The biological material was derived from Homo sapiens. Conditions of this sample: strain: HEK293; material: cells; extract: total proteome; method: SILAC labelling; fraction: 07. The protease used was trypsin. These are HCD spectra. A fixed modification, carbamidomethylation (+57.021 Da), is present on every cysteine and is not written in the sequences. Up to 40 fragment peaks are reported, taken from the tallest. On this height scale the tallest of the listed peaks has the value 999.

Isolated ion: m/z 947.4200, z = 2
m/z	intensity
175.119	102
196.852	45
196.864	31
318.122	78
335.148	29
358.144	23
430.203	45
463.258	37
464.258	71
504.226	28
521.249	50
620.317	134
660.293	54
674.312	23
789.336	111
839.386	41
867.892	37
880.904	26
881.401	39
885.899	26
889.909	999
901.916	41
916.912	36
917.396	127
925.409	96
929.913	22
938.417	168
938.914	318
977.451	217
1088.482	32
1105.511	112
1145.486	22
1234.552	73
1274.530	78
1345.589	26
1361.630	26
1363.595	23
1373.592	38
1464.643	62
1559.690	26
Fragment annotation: y1+ +R at 175.119, y2+ +C at 335.148, y4+ +SV at 521.249, y5+ +V at 620.317, y8+ +PME at 977.451, y9+ +Q at 1105.511, y10+ +E at 1234.552, y11+ +E at 1363.595, y12+ +T at 1464.643, y14++ +GR at 839.386, y15++ +T at 889.909, b4+ at 430.203, b6+ +TE at 660.293, b7+ +E at 789.336, b8+ +Q at 917.396, b10+ +PM at 1145.486, b11+ +E at 1274.530, b12+ +V at 1373.592, b14+ +SV at 1559.690, y2-NH3+ at 318.122, y4-NH3+ at 504.226, y9-NH3+ at 1088.482, y11-H2O+ at 1345.589, y15-H2O++ at 880.904, y15-NH3++ at 881.401, parent-H2O++ at 938.417, parent-NH3++ at 938.914, int PME at 358.144
Best hit: DTGRTEEQPMEVSVCR [99%]
Mods: only the fixed ones
Elemental formula: C74H124N24O30S2
Monoisotopic mass: 1892.8357 Da
Bond coverage: 12 of 15
Source protein: Condensin-2 complex subunit H2 (NCAPH2, Q6IBW4)
Protein's organism: Homo sapiens